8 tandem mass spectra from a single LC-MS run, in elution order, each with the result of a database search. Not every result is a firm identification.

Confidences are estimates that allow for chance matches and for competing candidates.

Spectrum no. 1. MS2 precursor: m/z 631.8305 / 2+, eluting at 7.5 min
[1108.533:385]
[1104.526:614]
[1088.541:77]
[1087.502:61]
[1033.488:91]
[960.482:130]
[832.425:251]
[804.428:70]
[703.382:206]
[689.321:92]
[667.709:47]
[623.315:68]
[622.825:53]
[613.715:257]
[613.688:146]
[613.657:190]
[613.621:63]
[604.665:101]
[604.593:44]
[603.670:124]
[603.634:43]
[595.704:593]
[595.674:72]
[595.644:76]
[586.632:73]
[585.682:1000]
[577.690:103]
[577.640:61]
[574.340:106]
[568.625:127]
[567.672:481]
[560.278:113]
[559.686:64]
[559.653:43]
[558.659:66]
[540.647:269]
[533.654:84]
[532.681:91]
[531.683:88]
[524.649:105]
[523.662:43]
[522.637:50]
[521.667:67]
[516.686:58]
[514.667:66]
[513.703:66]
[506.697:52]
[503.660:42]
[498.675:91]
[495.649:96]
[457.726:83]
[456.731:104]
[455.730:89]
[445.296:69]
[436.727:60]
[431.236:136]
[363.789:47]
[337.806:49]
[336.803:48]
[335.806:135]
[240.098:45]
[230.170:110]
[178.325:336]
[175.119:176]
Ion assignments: y1 +R = 175.12, y3 +QQ = 431.24, y4 +E = 560.28, y5 +E = 689.32, b2 +SK(+229.16) = 445.30, b3 +E = 574.34, b4 +E = 703.38, b5 +E = 832.43, b6 +Q = 960.48, b7 +Q = 1088.54, a5 = 804.43, parent-18^2 = 622.83, parent-17^2 = 623.32, tag ion = 230.17
Likeliest peptide: SK(+229.16)EEEQQR
Chance of being right: 99%
Modified residues: a TMT 6/10/11-plex tag on K2

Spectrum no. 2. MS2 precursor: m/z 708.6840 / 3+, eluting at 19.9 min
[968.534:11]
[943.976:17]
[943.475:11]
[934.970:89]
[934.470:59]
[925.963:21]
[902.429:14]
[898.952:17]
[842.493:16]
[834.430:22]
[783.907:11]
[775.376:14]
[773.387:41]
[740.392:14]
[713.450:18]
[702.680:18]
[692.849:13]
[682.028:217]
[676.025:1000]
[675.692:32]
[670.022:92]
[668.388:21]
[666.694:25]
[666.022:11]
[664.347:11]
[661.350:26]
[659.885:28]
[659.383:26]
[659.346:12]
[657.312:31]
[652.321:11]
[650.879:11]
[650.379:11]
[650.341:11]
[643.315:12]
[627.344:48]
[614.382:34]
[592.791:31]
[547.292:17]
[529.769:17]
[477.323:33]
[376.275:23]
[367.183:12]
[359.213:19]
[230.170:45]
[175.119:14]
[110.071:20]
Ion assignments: y1 +K(+229.16) = 376.28, y2 +T = 477.32, y3 +H = 614.38, y4 +V = 713.45, y5 +E = 842.49, b1 +(+229.16)-E = 359.21, b3 +TS = 547.29, b5 +PE = 773.39, b6 +Q(+0.98) = 902.43, b7^2 +R = 529.77, y7-98 = 968.53, y9-98^2 = 627.34, y11-98^2 = 740.39, y12-98^2 = 783.91, y13-98^2 = 834.43, b9-98^2 = 592.79, b10-98^2 = 657.31, b12-98^2 = 775.38, parent-98^3 = 676.03, parent-18^3 = 702.68, immonium H = 110.07, tag ion = 230.17
Likeliest peptide: (+229.16)-ETSPEQ(+0.98)RGS(+79.97)EVHTK(+229.16)
Chance of being right: 90%
Modified residues: a TMT 6/10/11-plex tag on the N-terminus, deamidation on Q6, phosphorylation on S9 and a TMT 6/10/11-plex tag on K14; Protein: Desmin (Des, P31001)

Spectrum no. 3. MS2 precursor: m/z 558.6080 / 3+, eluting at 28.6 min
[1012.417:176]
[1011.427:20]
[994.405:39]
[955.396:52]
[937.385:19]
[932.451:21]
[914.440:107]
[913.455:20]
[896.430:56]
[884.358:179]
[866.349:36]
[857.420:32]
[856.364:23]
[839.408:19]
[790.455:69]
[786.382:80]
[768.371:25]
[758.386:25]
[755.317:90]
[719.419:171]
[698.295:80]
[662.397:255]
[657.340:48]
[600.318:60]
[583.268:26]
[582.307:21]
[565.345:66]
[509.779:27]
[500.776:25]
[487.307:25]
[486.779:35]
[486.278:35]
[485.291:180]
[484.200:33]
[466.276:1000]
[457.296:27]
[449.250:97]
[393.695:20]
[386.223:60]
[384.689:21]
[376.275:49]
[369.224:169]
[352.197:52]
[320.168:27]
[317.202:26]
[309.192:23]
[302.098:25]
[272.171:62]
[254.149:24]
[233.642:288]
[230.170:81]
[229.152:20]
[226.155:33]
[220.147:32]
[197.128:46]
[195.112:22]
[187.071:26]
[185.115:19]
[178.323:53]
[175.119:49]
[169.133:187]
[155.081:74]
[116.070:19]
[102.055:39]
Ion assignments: y1 +R = 175.12, y2 +P = 272.17, y3 +P = 369.22, y3^2 = 185.12, y4 +P = 466.28, y4^2 = 233.64, y5 +V = 565.35, y6 +P = 662.40, y7 +G = 719.42, y8 +A = 790.46, b1 +(+229.16)-S = 317.20, b2 +S(+79.97) = 484.20, b3 +V = 583.27, b4 +N(+0.98) = 698.30, b5 +G = 755.32, b6 +E = 884.36, b7 +A = 955.40, b8 +G = 1012.42, y3-17 = 352.20, y4-17 = 449.25, b2-98 = 386.22, b3-98 = 485.29, b4-98 = 600.32, b5-98 = 657.34, b6-98 = 786.38, b6-18 = 866.35, b7-98 = 857.42, b7-18 = 937.39, b8-98 = 914.44, b8-18 = 994.41, a6 = 856.36, internal-GP = 155.08, internal-PV-28 = 169.13, internal-GE = 187.07, internal-PP = 195.11, internal-PV = 197.13, internal-GPV = 254.15, internal-N(+0.98)GE = 302.10, immonium E = 102.06, tag ion = 230.17
Likeliest peptide: (+229.16)-SS(+79.97)VN(+0.98)GEAGPVPPPR
Chance of being right: 90%
Modified residues: a TMT 6/10/11-plex tag on the N-terminus, phosphorylation on S2 and deamidation on N4; Protein: EH domain-binding protein 1-like protein 1 (Ehbp1l1, Q99MS7)

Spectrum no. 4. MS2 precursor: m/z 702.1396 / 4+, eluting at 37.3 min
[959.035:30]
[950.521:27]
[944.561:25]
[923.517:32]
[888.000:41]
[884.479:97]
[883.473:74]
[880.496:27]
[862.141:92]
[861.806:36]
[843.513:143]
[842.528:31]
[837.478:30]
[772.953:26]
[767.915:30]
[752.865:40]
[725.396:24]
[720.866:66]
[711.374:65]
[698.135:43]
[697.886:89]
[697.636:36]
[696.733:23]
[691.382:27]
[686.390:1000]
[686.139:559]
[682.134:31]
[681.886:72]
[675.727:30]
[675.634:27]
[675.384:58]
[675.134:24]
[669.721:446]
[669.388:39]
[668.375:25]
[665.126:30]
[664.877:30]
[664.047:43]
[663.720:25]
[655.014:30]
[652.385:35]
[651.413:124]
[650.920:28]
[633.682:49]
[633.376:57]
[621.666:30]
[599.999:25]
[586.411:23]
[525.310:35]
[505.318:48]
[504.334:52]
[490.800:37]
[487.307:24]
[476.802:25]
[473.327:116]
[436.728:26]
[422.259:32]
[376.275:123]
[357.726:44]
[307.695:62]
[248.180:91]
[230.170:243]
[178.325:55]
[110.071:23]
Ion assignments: y1 +K(+229.16) = 376.28, y2 +Q = 504.33, y3 +Q(+0.98) = 633.38, y5 +PL = 843.51, y5^2 = 422.26, y6 +T = 944.56, y7^2 +K(+229.16) = 651.41, y9^2 +QD = 772.95, y10^2 +E = 837.48, y11^2 +T = 888.00, y12^2 +A = 923.52, y13^2 +A = 959.04, b3^2 +(+229.16)-IRD = 307.70, b11^2 = 752.87, b13^3 +K(+229.16)T = 655.01, y2-17 = 487.31, y13-17^2 = 950.52, b5-17^2 = 436.73, parent-64^4 = 686.14, parent-18^4 = 697.64, parent-17^4 = 697.89, tag ion = 230.17, parent-64^4 13C = 686.39, parent-17^4 13C = 698.14
Likeliest peptide: (+229.16)-IRDQM(+15.99)AATEQDK(+229.16)TPLQ(+0.98)QK(+229.16)
Chance of being right: 60%
Alternative assignments: (+229.16)-IRDQM(+15.99)AATEQDK(+229.16)TPLQQ(+0.98)K(+229.16), probability 35%
Same sequence; the site is what is uncertain.
Protein: Sarcoplasmic/endoplasmic reticulum calcium ATPase 1 (Atp2a1, Q8R429)

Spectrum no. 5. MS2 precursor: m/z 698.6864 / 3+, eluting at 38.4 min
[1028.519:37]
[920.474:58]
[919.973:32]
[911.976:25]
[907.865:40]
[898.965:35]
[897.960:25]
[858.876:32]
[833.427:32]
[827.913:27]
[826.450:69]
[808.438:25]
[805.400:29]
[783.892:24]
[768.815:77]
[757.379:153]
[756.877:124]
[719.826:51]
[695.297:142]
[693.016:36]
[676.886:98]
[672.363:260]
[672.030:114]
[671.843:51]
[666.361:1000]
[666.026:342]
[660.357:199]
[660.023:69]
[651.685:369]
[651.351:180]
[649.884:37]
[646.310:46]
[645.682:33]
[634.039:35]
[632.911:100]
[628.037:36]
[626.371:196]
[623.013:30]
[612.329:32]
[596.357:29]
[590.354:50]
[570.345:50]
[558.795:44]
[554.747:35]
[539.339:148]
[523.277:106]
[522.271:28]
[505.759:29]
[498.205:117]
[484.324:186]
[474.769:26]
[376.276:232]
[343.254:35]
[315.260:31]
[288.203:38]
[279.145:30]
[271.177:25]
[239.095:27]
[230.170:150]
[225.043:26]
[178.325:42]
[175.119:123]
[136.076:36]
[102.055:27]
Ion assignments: y1 +R = 175.12, y2 +L = 288.20, y4 +PV = 484.32, b1 +(+229.16)-I = 343.25, b8^2 = 523.28, b9^2 +A = 558.80, b11^2 +PQ(+0.98) = 671.84, y2-17 = 271.18, b8-17 = 1028.52, b13-98^2 = 756.88, b14-98^2 = 805.40, a1 = 315.26, parent-98^3 = 666.03, parent-17^3 = 693.02, immonium E = 102.06, tag ion = 230.17, b13-98^2 13C = 757.38
Likeliest peptide: (+229.16)-IGASSERDAPQ(+0.98)T(+79.97)SPVLR
Chance of being right: 45%
Alternative assignments: (+229.16)-IGASSERDAPQTS(+79.97)PVLR isolated at M+1, probability 25%; another sequence or form, probability 30%

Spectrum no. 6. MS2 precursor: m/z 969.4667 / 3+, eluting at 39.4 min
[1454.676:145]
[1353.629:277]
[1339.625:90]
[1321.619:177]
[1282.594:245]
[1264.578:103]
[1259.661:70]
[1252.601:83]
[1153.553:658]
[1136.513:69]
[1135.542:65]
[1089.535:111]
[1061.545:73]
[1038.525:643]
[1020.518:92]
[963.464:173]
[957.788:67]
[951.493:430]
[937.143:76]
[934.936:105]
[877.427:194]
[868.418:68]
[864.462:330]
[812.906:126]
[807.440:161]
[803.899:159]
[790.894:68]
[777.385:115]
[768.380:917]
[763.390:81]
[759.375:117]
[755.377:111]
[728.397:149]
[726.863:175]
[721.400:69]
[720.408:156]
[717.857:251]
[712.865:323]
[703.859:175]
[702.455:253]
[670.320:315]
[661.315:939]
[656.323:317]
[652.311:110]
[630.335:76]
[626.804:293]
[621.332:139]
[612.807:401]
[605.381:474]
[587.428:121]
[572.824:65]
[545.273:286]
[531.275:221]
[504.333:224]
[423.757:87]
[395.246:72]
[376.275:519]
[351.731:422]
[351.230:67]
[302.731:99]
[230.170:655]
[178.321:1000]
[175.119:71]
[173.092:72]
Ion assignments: y1 +K(+229.16) = 376.28, y2 +Q = 504.33, y3 +T = 605.38, y4 +D = 720.41, y5 +S = 807.44, y6 +G = 864.46, y7 +S = 951.49, y8 +S = 1038.53, y9 +N(+0.98) = 1153.55, y10 +E = 1282.59, y11 +A = 1353.63, y12 +T = 1454.68, b1 +(+229.16)-K(+229.16) = 587.43, b2 +D = 702.46, b2^2 = 351.73, b3^2 +S = 395.25, b4^2 +G = 423.76, b5 +Y(+79.97) = 1089.54, b5^2 = 545.27, b6 +Y = 1252.60, b6^2 = 626.80, b7 +S = 1339.63, b7^2 = 670.32, b8^2 +L = 726.86, b9^2 +T = 777.39, b10^2 +A = 812.91, b11^2 +E = 877.43, b12^2 +N(+0.98) = 934.94, y8-18 = 1020.52, y9-18 = 1135.54, y10-18 = 1264.58, b7-18 = 1321.62, b7-18^2 = 661.32, b8-18^2 = 717.86, b9-18^2 = 768.38, b10-18^2 = 803.90, b11-18^2 = 868.42, a5 = 1061.55, parent-18^3 = 963.46, internal-TA = 173.09, tag ion = 230.17
Likeliest peptide: (+229.16)-K(+229.16)DSGY(+79.97)YSLTAEN(+0.98)SSGSDTQK(+229.16)
Chance of being right: 90%
Modified residues: a TMT 6/10/11-plex tag on the N-terminus, a TMT 6/10/11-plex tag on K1, phosphorylation on Y5, deamidation on N12 and a TMT 6/10/11-plex tag on K20; Protein: Titin (Ttn, A2ASS6)

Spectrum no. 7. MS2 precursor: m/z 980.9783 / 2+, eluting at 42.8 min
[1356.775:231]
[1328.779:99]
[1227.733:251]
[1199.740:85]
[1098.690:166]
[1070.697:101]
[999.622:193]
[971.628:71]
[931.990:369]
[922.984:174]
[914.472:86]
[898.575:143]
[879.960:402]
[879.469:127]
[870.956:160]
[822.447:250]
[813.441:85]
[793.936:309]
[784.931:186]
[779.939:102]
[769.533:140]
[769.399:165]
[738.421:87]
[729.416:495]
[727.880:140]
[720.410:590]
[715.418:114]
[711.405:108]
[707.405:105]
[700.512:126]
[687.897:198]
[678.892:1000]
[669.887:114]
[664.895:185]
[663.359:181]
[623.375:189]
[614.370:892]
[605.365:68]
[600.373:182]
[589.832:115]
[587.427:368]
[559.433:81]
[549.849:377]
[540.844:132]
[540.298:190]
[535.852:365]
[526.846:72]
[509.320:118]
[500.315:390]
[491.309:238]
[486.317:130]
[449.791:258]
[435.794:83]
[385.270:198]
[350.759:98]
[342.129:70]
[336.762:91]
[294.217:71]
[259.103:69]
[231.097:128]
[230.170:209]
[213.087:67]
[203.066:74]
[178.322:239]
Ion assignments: b1 +(+229.16)-K(+229.16) = 587.43, b2 +L = 700.51, b7^2 = 663.36, b8^2 +E = 727.88, y2-17 = 203.07, y3-18 = 259.10, b3-98 = 769.53, b4-98 = 898.58, b5-98 = 999.62, b6-98 = 1098.69, b6-98^2 = 549.85, b6-18^2 = 589.83, b7-98 = 1227.73, b7-98^2 = 614.37, b8-98 = 1356.78, b8-98^2 = 678.89, b9-98^2 = 729.42, b9-18^2 = 769.40, b10-98^2 = 793.94, b11-98^2 = 822.45, b12-98^2 = 879.47, a1 = 559.43, parent-98^2 = 931.99, internal-ET-18 = 213.09, internal-ET = 231.10, tag ion = 230.17
Likeliest peptide: (+229.16)-K(+229.16)LS(+79.97)ETVEETEGNS
Chance of being right: 99%
Modified residues: a TMT 6/10/11-plex tag on the N-terminus, a TMT 6/10/11-plex tag on K1 and phosphorylation on S3; Protein: Titin (Ttn, A2ASS6)

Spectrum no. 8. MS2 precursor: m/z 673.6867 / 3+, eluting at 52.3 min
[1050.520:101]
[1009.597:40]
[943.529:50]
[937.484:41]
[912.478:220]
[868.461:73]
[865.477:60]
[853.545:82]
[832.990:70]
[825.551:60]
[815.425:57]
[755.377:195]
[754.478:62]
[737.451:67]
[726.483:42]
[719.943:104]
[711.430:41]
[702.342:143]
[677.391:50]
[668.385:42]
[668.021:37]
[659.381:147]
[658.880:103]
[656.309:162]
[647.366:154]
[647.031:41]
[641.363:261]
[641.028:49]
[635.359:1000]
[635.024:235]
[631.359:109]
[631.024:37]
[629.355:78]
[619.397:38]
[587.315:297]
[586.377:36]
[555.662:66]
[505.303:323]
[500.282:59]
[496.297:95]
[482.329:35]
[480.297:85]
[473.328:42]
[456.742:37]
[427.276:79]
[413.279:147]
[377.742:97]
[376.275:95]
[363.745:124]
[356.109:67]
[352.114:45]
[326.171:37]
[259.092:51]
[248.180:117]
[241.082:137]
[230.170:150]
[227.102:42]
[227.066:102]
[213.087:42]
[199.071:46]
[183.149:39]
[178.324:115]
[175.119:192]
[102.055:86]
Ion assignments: y1 +R = 175.12, y4 +PLD = 500.28, y5 +S = 587.32, b5 = 754.48, b5^2 = 377.74, b6 +V = 853.55, b6^2 = 427.28, b2-17 = 482.33, b5-17 = 737.45, b8-98 = 1009.60, b8-98^2 = 505.30, a5 = 726.48, a6 = 825.55, tag ion = 230.17
Likeliest peptide: (+229.16)-RIPSAVSS(+79.97)PLNSPLDR isolated at M+1
Chance of being right: 35%
Alternative assignments: (+229.16)-RIPSAVS(+79.97)SPLNSPLDR isolated at M+1, probability 10%; another sequence or form, probability 55%
Same sequence; the site is what is uncertain.

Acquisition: Organism of origin: Mus musculus. Proteins were digested with trypsin. The instrument was Orbitrap Fusion Lumos.